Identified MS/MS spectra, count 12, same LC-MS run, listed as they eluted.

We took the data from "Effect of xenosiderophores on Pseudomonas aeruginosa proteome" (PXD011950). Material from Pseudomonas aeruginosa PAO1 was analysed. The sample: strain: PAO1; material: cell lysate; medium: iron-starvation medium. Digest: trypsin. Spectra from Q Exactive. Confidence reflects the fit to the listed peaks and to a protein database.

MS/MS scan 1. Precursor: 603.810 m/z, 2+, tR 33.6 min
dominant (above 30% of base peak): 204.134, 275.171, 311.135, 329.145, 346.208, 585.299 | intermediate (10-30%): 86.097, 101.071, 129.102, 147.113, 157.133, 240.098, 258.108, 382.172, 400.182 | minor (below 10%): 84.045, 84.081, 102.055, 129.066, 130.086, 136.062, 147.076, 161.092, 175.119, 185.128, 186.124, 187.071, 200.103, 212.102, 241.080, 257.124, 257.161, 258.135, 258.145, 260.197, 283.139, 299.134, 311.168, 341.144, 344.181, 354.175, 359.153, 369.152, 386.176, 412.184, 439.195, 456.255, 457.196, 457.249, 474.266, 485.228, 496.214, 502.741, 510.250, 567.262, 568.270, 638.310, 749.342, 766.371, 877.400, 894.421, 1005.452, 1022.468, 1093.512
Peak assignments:
147.113 → y_1+
510.250 → y_4+
638.310 → y_5+
766.371 → y_6+
894.421 → y_7+
1022.468 → y_8+
1093.512 → y_9+
185.128 → b_2+
129.102 → y_1-H2O+
130.086 → y_1-NH3+
258.145 → y_2-H2O+
749.342 → y_6-NH3+
877.400 → y_7-NH3+
439.195 → y_7-NH3++
1005.452 → y_8-NH3+
502.741 → y_8-H2O++
157.133 → a_2+
84.045 → E-H2O immonium
84.081 → K-NH3 immonium
86.097 → L/I immonium
101.071 → Q immonium
102.055 → E immonium
Leading candidate: LAQQQQAYEK
Confidence in the match: 0.90
Bond coverage: 7 of 9 | Species: Pseudomonas aeruginosa | Precursor neutral mass: 1205.605 Da

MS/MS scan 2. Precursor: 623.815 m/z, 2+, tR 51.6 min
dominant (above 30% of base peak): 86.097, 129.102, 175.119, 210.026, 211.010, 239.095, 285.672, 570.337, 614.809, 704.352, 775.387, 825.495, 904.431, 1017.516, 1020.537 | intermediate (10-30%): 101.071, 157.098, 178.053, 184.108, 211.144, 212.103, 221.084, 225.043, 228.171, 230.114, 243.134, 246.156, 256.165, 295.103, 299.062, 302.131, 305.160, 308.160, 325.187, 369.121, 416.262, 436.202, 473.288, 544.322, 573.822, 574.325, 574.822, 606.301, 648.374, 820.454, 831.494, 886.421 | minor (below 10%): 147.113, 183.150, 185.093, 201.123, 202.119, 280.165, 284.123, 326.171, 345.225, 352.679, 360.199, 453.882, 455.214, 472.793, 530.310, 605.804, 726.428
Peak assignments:
175.119 → y_1+
246.156 → y_2+
345.225 → y_3+
416.262 → y_4+
544.322 → y_5+
704.352 → y_6+
352.679 → y_6++
775.387 → y_7+
904.431 → y_8+
1017.516 → y_9+
230.114 → b_2+
886.421 → y_8-H2O+
212.103 → b_2-H2O+
325.187 → b_3-H2O+
326.171 → b_3-NH3+
455.214 → b_4-NH3+
101.071 → a_1+
202.119 → a_2+
614.809 → parent-H2O++
86.097 → L/I immonium
Leading candidate: QTLEAC[Carbamidomethyl]QAVAR
Confidence in the match: 0.99
Bond coverage: 9 of 10 | Species: Pseudomonas aeruginosa | Precursor neutral mass: 1245.615 Da

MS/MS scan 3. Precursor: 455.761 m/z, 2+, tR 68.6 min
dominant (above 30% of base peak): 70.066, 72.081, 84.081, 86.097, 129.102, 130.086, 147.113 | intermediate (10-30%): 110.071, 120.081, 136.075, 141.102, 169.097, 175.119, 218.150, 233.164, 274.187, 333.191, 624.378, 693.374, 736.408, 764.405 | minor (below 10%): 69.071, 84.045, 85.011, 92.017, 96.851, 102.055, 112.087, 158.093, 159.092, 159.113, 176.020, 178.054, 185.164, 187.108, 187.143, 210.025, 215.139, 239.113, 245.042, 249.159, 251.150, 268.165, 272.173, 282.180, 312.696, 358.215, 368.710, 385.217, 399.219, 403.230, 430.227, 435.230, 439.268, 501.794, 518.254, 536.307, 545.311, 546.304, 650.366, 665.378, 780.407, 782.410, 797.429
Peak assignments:
147.113 → y_1+
218.150 → y_2+
650.366 → y_5+
797.429 → y_6+
399.219 → y_6++
546.304 → b_4+
693.374 → b_5+
764.405 → b_6+
129.102 → y_1-H2O+
130.086 → y_1-NH3+
780.407 → y_6-NH3+
233.164 → a_2+
665.378 → a_5+
84.045 → E-H2O immonium
84.081 → K-NH3 immonium
86.097 → L/I immonium
102.055 → E immonium
112.087 → R-NH3 immonium
120.081 → F immonium
Leading candidate: IFREFAK
Confidence in the match: 0.95
Bond coverage: 5 of 6 | Species: Pseudomonas aeruginosa | Precursor neutral mass: 909.507 Da

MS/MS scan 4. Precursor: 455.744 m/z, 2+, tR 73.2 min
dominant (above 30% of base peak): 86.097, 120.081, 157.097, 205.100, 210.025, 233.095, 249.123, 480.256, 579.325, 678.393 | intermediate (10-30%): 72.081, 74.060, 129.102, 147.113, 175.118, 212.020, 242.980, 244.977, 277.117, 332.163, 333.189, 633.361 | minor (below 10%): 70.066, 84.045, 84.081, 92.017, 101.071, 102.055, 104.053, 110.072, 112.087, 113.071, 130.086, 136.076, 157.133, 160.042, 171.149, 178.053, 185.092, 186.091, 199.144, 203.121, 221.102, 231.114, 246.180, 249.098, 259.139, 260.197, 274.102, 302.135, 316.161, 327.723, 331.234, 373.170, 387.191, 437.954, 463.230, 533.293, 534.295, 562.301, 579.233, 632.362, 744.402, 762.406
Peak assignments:
175.118 → y_1+
333.189 → y_3+
480.256 → y_4+
579.325 → y_5+
678.393 → y_6+
233.095 → b_2+
332.163 → b_3+
259.139 → y_2-NH3+
316.161 → y_3-NH3+
463.230 → y_4-NH3+
562.301 → y_5-NH3+
74.060 → a_1+
205.100 → a_2+
171.149 → int(VV-CO)
199.144 → int(VV)
203.121 → int(MV-CO)
231.114 → int(MV)
72.081 → V immonium
104.053 → M immonium
112.087 → R-NH3 immonium
120.081 → F immonium
Leading candidate: TMVVFGTR
Confidence in the match: 0.99
Bond coverage: 5 of 7 | Species: Pseudomonas aeruginosa | Precursor neutral mass: 909.473 Da

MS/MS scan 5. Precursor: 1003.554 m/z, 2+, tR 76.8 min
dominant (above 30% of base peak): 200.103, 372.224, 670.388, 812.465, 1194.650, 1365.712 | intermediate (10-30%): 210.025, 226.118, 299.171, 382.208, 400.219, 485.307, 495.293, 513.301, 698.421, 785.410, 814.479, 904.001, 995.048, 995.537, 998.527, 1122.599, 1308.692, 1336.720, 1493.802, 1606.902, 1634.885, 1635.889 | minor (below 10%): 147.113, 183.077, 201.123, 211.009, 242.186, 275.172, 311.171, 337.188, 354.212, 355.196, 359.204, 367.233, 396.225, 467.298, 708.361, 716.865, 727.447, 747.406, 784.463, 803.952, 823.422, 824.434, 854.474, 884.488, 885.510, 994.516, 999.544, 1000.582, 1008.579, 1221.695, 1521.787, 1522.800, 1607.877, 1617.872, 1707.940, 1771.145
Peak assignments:
147.113 → y_1+
275.172 → y_2+
372.224 → y_3+
485.307 → y_4+
670.388 → y_6+
785.410 → y_7+
884.488 → y_8+
998.527 → y_9+
1194.650 → y_11+
1308.692 → y_12+
1365.712 → y_13+
1493.802 → y_14+
747.406 → y_14++
1606.902 → y_15+
803.952 → y_15++
1707.940 → y_16+
854.474 → y_16++
904.001 → y_17++
200.103 → b_2+
299.171 → b_3+
400.219 → b_4+
513.301 → b_5+
698.421 → b_7+
812.465 → b_8+
1008.579 → b_10+
1221.695 → b_12+
1336.720 → b_13+
1634.885 → b_16+
354.212 → y_3-H2O+
355.196 → y_3-NH3+
467.298 → y_4-H2O+
183.077 → b_2-NH3+
382.208 → b_4-H2O+
495.293 → b_5-H2O+
1617.872 → b_16-NH3+
784.463 → a_8+
995.048 → parent-NH3++
201.123 → int(VT)
226.118 → int(PQ)
242.186 → int(LK)
311.171 → int(NPV)
396.225 → int(GQLP)
1635.889 → b_16+ M+1
Leading candidate: AQVTLKGNPVNVDGQLPQK
Confidence in the match: 0.99
Bond coverage: 15 of 18 | Species: Pseudomonas aeruginosa | Precursor neutral mass: 2005.093 Da

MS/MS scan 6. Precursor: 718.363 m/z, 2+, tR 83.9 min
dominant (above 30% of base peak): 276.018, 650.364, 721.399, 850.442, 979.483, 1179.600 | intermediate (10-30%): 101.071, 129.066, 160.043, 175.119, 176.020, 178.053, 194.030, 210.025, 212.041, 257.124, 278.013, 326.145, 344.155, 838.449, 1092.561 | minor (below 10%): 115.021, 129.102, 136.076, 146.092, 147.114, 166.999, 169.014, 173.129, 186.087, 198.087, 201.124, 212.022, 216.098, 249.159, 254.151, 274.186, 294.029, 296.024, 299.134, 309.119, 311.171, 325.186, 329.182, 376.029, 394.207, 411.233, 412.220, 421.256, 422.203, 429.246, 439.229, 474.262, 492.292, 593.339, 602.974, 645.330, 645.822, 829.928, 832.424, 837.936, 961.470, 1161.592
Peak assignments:
175.119 → y_1+
274.186 → y_2+
421.256 → y_3+
492.292 → y_4+
593.339 → y_5+
650.364 → y_6+
721.399 → y_7+
850.442 → y_8+
979.483 → y_9+
1092.561 → y_10+
1179.600 → y_11+
129.066 → b_2+
257.124 → b_3+
344.155 → b_4+
832.424 → y_8-H2O+
961.470 → y_9-H2O+
1161.592 → y_11-H2O+
645.330 → y_12-H2O++
645.822 → y_12-NH3++
326.145 → b_4-H2O+
439.229 → b_5-H2O+
101.071 → a_2+
173.129 → int(SI-CO)
186.087 → int(GQ)
198.087 → int(QS-H2O)
201.124 → int(SI)
216.098 → int(QS)
311.171 → int(QSI-H2O)
329.182 → int(QSI)
Leading candidate: AGQSIEEAGTAFVR
Confidence in the match: 0.99
Bond coverage: 12 of 13 | Species: Pseudomonas aeruginosa | Precursor neutral mass: 1434.711 Da

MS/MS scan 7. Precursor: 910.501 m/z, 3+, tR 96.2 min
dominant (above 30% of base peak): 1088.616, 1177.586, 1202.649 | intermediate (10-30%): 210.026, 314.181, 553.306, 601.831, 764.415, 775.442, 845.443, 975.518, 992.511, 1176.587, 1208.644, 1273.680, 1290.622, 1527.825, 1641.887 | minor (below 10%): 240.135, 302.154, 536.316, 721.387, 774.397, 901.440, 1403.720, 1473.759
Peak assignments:
774.397 → y_7+
845.443 → y_8+
992.511 → y_9+
1202.649 → y_11+
601.831 → y_11++
1273.680 → y_12+
1473.759 → y_14+
1208.644 → y_25++
314.181 → b_3+
553.306 → b_6+
721.387 → b_8+
1088.616 → b_12+
1527.825 → b_17+
764.415 → b_17++
240.135 → int(APA)
536.316 → int(PAAPAK)
Leading candidate: KNAPAAPAKPAAPAAEAPIFAAGDRVEK
Confidence in the match: 0.90
Bond coverage: 10 of 27 | Species: Pseudomonas aeruginosa | Precursor neutral mass: 2728.481 Da

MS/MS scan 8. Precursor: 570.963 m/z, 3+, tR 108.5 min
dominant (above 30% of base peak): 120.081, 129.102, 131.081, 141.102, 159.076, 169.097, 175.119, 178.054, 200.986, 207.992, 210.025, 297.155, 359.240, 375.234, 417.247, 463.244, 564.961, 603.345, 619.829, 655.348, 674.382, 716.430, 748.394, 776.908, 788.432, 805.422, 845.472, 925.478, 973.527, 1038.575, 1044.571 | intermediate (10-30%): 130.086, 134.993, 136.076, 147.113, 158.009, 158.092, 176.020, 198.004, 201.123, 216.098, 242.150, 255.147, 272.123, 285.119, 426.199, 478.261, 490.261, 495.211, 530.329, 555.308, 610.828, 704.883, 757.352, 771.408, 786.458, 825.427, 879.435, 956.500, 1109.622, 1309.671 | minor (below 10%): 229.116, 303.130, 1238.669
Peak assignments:
175.119 → y_1+
359.240 → y_3+
674.382 → y_6+
788.432 → y_7+
925.478 → y_8+
463.244 → y_8++
1038.575 → y_9+
1109.622 → y_10+
555.308 → y_10++
1238.669 → y_11+
619.829 → y_11++
1309.671 → y_12+
655.348 → y_12++
704.883 → y_13++
748.394 → y_14++
776.908 → y_15++
805.422 → y_16++
159.076 → b_2+
216.098 → b_3+
303.130 → b_4+
158.092 → y_1-NH3+
771.408 → y_7-NH3+
610.828 → y_11-H2O++
285.119 → b_4-H2O+
131.081 → a_2+
564.961 → parent-H2O+++
201.123 → int(SL)
229.116 → int(LD)
272.123 → int(AEA)
Leading candidate: TGGSVAEALHNSLDLAR
Confidence in the match: 0.99
Bond coverage: 13 of 16 | Species: Pseudomonas aeruginosa | Precursor neutral mass: 1709.867 Da

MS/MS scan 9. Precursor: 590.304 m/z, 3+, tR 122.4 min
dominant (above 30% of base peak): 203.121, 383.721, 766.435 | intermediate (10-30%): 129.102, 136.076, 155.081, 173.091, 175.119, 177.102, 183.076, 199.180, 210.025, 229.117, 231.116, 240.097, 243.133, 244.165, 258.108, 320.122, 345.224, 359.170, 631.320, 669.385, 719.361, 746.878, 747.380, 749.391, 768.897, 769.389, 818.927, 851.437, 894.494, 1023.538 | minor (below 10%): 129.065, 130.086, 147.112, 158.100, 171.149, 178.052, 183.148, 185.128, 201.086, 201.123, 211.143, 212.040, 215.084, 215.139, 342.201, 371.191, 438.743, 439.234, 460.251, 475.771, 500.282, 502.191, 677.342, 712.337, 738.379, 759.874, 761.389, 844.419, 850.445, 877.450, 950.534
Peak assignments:
175.119 → y_1+
669.385 → y_5+
766.435 → y_6+
383.721 → y_6++
894.494 → y_7+
1023.538 → y_8+
201.086 → b_2+
258.108 → b_3+
439.234 → y_7-NH3++
183.076 → b_2-H2O+
240.097 → b_3-H2O+
502.191 → b_5-H2O+
173.091 → a_2+
320.122 → int(GFD)
342.201 → int(DLL)
371.191 → int(LEQ)
Leading candidate: EAGFDLLEQPPFHLR
Confidence in the match: 0.99
Bond coverage: 7 of 14 | Species: Pseudomonas aeruginosa | Precursor neutral mass: 1767.890 Da

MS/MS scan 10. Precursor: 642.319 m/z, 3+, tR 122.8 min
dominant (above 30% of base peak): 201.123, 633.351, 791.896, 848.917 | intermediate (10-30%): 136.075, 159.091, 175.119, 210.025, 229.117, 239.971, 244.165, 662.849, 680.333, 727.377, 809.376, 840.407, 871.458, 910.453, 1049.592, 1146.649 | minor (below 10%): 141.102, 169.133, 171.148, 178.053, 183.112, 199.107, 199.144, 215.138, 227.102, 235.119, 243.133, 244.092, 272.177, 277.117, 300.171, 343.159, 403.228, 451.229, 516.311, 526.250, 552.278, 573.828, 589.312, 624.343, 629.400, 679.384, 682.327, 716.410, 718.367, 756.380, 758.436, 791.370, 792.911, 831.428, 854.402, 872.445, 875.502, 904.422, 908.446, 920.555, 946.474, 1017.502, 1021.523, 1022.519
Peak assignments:
175.119 → y_1+
451.229 → y_3+
552.278 → y_4+
680.333 → y_6+
809.376 → y_7+
908.446 → y_8+
1021.523 → y_9+
589.312 → y_10++
662.849 → y_11++
727.377 → y_12++
791.896 → y_13++
848.917 → y_14++
229.117 → b_2+
343.159 → b_3+
904.422 → b_7+
1017.502 → b_8+
791.370 → y_7-H2O+
718.367 → y_12-H2O++
840.407 → y_14-NH3++
201.123 → a_2+
244.092 → int(NE)
277.117 → int(EF)
1022.519 → y_9+ M+1
Leading candidate: DLNEEFRIVEGATFER
Confidence in the match: 0.99
Bond coverage: 12 of 15 | Species: Pseudomonas aeruginosa | Precursor neutral mass: 1923.935 Da

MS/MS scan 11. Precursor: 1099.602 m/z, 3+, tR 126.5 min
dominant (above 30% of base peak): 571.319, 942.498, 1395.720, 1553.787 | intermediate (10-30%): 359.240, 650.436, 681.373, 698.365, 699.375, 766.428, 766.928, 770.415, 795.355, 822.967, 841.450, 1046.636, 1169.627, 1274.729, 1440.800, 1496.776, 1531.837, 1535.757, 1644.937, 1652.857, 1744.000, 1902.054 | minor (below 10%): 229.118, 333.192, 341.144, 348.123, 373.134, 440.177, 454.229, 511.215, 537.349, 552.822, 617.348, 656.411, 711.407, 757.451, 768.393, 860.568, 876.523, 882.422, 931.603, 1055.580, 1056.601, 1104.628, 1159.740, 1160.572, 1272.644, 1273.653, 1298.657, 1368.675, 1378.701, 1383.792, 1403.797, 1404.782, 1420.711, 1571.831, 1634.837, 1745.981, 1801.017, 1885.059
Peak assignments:
359.240 → y_3+
571.319 → y_5+
699.375 → y_6+
770.415 → y_7+
841.450 → y_8+
942.498 → y_9+
1055.580 → y_10+
1169.627 → y_11+
1298.657 → y_12+
1395.720 → y_13+
698.365 → y_13++
1496.776 → y_14+
1553.787 → y_15+
1652.857 → y_16+
537.349 → b_5+
650.436 → b_6+
860.568 → b_8+
931.603 → b_9+
1046.636 → b_10+
1274.729 → b_12+
1403.797 → b_13+
1531.837 → b_14+
766.428 → b_14++
1644.937 → b_15+
822.967 → b_15++
1744.000 → b_16+
1801.017 → b_17+
1902.054 → b_18+
681.373 → y_6-H2O+
1378.701 → y_13-NH3+
1535.757 → y_15-H2O+
768.393 → y_15-H2O++
1634.837 → y_16-H2O+
1885.059 → b_18-NH3+
229.118 → int(DL)
341.144 → int(PEN)
373.134 → int(DEQ)
454.229 → int(PENL)
766.928 → b_14++ M+1
Leading candidate: GLPLRLPLADLDEQIVGTPENLTAAQPDALR
Confidence in the match: 0.99
Bond coverage: 21 of 30 | Species: Pseudomonas aeruginosa | Precursor neutral mass: 3295.784 Da

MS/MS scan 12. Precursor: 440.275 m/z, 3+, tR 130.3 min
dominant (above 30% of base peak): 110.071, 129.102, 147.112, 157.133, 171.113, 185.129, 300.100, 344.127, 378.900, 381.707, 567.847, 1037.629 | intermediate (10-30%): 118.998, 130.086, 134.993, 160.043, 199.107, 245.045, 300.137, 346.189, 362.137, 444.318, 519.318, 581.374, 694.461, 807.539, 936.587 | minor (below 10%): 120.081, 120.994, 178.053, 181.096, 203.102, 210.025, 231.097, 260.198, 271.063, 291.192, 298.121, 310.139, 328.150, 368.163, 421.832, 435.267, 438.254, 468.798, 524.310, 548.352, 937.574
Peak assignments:
147.112 → y_1+
260.198 → y_2+
444.318 → y_4+
581.374 → y_5+
291.192 → y_5++
694.461 → y_6+
807.539 → y_7+
936.587 → y_8+
468.798 → y_8++
1037.629 → y_9+
519.318 → y_9++
567.847 → y_10++
378.900 → y_10+++
185.129 → b_2+
438.254 → b_8++
129.102 → y_1-H2O+
130.086 → y_1-NH3+
157.133 → a_2+
171.113 → int(PT-CO)
181.096 → int(PT-H2O)
199.107 → int(PT)
203.102 → int(TE-CO)
231.097 → int(TE)
310.139 → int(PTE-H2O)
328.150 → int(PTE)
110.071 → H immonium
Leading candidate: LAPTELIHALLK
Confidence in the match: 0.99
Bond coverage: 9 of 11 | Species: Pseudomonas aeruginosa | Precursor neutral mass: 1317.803 Da